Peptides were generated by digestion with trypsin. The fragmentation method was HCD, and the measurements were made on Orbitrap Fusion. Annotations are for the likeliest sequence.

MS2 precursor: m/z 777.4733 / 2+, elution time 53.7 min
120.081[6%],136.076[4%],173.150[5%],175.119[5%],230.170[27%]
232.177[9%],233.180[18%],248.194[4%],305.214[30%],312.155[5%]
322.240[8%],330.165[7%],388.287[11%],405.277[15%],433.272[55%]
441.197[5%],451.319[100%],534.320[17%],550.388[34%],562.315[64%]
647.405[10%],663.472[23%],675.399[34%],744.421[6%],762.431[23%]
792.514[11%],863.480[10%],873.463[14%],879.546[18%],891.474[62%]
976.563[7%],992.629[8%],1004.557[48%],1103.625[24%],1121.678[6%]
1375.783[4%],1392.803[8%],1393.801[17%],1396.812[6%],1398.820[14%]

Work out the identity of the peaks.
305.21 whole tag
312.16 int. ELS-H2O
330.17 int. ELS
405.28 a(1)
433.27 b(1)
451.32 y(1)
534.32 a(2)
550.39 y(2)
562.32 b(2)
647.41 a(3)
663.47 y(3)
675.40 b(3)
744.42 b(4)-H2O
762.43 b(4)
792.51 y(4)
863.48 a(5)
873.46 b(5)-H2O
879.55 y(5)
891.47 b(5)
976.56 a(6)
992.63 y(6)
1004.56 b(6)
1103.63 b(7)
1121.68 y(7)

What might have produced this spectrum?
1. (tmtpro)-QELSELVK(tmtpro) (almost certain, 99%)

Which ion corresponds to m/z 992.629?
For m/z 992.629, the assignment is y(6): the last 6 residues (LSELVK), charge 1+.

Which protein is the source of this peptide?
Potassium channel subfamily T member 1 (Kcnt1, Q9Z258), residues 1129 to 1136.

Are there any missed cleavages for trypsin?
No missed sites.